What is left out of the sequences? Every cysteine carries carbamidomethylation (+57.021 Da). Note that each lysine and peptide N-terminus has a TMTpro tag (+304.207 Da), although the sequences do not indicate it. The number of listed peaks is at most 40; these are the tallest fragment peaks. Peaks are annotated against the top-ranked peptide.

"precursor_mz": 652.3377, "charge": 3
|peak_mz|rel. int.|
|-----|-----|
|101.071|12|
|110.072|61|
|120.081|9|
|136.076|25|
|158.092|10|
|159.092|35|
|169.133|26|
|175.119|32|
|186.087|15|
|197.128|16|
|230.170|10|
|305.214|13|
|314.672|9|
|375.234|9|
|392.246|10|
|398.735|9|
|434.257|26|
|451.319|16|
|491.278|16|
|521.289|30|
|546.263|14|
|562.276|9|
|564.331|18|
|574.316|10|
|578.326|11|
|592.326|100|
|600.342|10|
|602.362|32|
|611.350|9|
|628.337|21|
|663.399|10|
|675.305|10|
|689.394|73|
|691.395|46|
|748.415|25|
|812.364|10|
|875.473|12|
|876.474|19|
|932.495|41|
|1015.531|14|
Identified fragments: 175.12 is y1, 375.23 is y3, 602.36 is y6, 689.39 is y7, 875.47 is y8, 932.50 is y9, 434.26 is b1, 521.29 is b2, 592.33 is b3, 691.40 is b4, 748.42 is b5, 876.47 is b6, 158.09 is y1-NH3, 1015.53 is y10-CH4SO, 574.32 is b3-H2O, 564.33 is a3, 663.40 is a4, 186.09 is internal-GQ, 101.07 is Q immonium, 159.09 is W immonium, 305.21 is tag ion
Call: ESAVGQM(ox)GWSGGLSLR (prob. 99%)
Modifications: oxidation on M7
Chemical formula: C77[13C]7H136N22[15N]2O27S
Calculated mass: 1953.9903 Da
Mass error: +0.5 ppm
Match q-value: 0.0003
Protein: 182 kDa tankyrase-1-binding protein (TNKS1BP1, Q9C0C2)
Location: 1186-1201
Organism: Homo sapiens
Residues the ladder does not order: G11-L13, S14-L15

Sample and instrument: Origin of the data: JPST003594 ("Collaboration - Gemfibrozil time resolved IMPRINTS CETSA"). The sample was sourced from Homo sapiens. Sample conditions: strain: PC3; fraction: 12. enzyme=trypsin. MS/MS on Q Exactive, fragmentation by HCD.